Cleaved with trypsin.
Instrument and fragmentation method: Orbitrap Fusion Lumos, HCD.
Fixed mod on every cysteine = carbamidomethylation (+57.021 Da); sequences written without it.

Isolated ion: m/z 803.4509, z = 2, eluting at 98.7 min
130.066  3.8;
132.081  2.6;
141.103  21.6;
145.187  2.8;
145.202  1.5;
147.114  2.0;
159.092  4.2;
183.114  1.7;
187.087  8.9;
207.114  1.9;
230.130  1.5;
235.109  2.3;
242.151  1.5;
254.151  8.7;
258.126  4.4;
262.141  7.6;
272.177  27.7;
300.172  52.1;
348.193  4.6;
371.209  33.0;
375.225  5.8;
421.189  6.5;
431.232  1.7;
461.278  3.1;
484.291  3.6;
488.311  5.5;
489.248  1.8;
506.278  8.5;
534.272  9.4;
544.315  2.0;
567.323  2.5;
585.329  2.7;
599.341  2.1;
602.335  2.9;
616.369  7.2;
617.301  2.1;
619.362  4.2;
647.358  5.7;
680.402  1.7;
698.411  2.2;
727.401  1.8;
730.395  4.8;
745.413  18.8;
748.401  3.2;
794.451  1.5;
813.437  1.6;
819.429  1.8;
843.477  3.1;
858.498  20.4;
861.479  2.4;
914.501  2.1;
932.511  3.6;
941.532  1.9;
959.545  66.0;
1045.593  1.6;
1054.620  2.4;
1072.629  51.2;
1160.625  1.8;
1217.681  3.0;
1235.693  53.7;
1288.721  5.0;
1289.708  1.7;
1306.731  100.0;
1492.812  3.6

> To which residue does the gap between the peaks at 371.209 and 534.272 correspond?
Spacing 163.063 -> tyrosine (Y), residue mass 163.063.

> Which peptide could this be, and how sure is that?
LWAYLTIEQLLDK
Assignment confidence: 0.99

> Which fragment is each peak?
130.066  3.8 [?];
132.081  2.6 [?];
141.103  21.6 [?];
145.187  2.8 [?];
145.202  1.5 [?];
147.114  2.0 [y_1];
159.092  4.2 [imm. W];
183.114  1.7 [?];
187.087  8.9 [?];
207.114  1.9 [internal AY-CO];
230.130  1.5 [internal WA-CO];
235.109  2.3 [internal AY];
242.151  1.5 [internal QL];
254.151  8.7 [?];
258.126  4.4 [internal WA];
262.141  7.6 [y_2];
272.177  27.7 [a_2];
300.172  52.1 [b_2];
348.193  4.6 [internal AYL];
371.209  33.0 [b_3];
375.225  5.8 [y_3];
421.189  6.5 [internal WAY];
431.232  1.7 [?];
461.278  3.1 [?];
484.291  3.6 [?];
488.311  5.5 [y_4];
489.248  1.8 [?];
506.278  8.5 [a_4];
534.272  9.4 [b_4];
544.315  2.0 [?];
567.323  2.5 [?];
585.329  2.7 [?];
599.341  2.1 [y_5-NH3];
602.335  2.9 [?];
616.369  7.2 [y_5];
617.301  2.1 [?];
619.362  4.2 [a_5];
647.358  5.7 [b_5];
680.402  1.7 [?];
698.411  2.2 [?];
727.401  1.8 [y_6-H2O];
730.395  4.8 [b_6-H2O];
745.413  18.8 [y_6];
748.401  3.2 [b_6];
794.451  1.5 [prec-H2O++];
813.437  1.6 [?];
819.429  1.8 [?];
843.477  3.1 [b_7-H2O];
858.498  20.4 [y_7];
861.479  2.4 [?];
914.501  2.1 [?];
932.511  3.6 [?];
941.532  1.9 [y_8-H2O];
959.545  66.0 [y_8];
1045.593  1.6 [?];
1054.620  2.4 [y_9-H2O];
1072.629  51.2 [y_9];
1160.625  1.8 [?];
1217.681  3.0 [y_10-H2O];
1235.693  53.7 [y_10];
1288.721  5.0 [y_11-H2O];
1289.708  1.7 [y_11-NH3];
1306.731  100.0 [y_11];
1492.812  3.6 [y_12]

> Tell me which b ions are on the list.
b2, b3, b4, b5 and b6.

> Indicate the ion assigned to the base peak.
m/z 1306.731 = y_11; the last 11 residues (AYLTIEQLLDK), charge 1+.

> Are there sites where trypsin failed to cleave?
None.